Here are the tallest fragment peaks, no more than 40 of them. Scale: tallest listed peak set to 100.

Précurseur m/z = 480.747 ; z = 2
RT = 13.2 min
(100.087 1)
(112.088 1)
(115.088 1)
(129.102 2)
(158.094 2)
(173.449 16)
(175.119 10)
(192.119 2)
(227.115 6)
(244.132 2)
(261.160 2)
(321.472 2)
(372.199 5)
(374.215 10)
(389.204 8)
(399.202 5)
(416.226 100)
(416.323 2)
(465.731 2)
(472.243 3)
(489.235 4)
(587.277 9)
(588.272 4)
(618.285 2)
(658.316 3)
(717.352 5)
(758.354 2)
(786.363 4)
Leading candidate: SRVEDAQR
ID confidence: confident
Other candidates: none in contention
Calculated mass: 959.4785 Da
Backbone bonds with an ion: 6 of 7
Protein match: Outer membrane protein, OMP85 family (HMPREF0397_1768, D5REY3)
Species: Fusobacterium nucleatum
Measured neutral mass: 959.479 Da
Explained peaks:
  175.12 y1
  374.22 y3
  489.24 y4
  618.29 y5
  717.35 y6
  472.24 b4
  587.28 b5
  658.32 b6
  786.36 b7
  158.09 y1-NH3
  227.12 b2-NH3
  112.09 imm(R-NH3)

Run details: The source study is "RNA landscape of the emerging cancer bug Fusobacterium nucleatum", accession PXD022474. In terms of species, the sample is from Fusobacterium nucleatum subsp. nucleatum ATCC 23726. Sample conditions: strain: ATCC 23726. Enzyme used for proteolysis: trypsin. Fragment spectra were generated by HCD and measured on Orbitrap Fusion.